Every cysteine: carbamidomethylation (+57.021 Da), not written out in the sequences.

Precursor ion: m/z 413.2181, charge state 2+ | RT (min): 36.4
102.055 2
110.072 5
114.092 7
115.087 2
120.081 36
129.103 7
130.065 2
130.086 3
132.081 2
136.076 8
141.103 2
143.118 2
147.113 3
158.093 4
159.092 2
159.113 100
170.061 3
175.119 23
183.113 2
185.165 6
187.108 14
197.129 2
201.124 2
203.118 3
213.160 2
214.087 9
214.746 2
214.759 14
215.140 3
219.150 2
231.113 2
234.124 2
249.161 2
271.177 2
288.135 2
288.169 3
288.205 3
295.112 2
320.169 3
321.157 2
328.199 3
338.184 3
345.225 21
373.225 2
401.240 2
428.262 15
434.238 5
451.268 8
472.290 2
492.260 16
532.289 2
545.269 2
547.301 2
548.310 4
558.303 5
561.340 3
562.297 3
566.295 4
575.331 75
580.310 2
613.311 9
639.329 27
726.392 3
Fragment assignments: 175.119 [y1 +R], 288.205 [y2 +L], 345.225 [y3 +G], 492.260 [y4 +M(ox)], 639.329 [y5 +F], 320.169 [y5²⁺], 187.108 [b2 +SV], 158.093 [y1-NH3], 271.177 [y2-NH3], 328.199 [y3-NH3], 428.262 [y4-CH4SO], 575.331 [y5-CH4SO], 288.169 [y5-CH4SO²⁺], 159.113 [a2], 295.112 [internal FM(ox)], 120.081 [immonium F]
Potential peptides:
- SVFM(ox)GLR	98%
Modifications: oxidation on M4
Molecular formula: C36H60N10O10S
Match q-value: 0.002
Measured neutral mass: 824.422 Da
Order not fixed by the main ion series: S1-V2

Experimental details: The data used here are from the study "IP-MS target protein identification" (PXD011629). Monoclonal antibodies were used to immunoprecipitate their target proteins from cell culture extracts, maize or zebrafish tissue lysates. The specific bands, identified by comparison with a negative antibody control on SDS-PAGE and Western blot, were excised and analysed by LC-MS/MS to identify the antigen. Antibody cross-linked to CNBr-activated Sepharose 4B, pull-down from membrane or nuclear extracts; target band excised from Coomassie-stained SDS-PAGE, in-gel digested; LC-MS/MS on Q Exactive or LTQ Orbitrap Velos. Conditions of this sample: material: SDS-PAGE gel band of immunoprecipitate; treatment: immunoprecipitation with monoclonal antibody; extract: antibody pull-down, in-gel digest. Proteolysis: trypsin. Note that fragmentation was by HCD.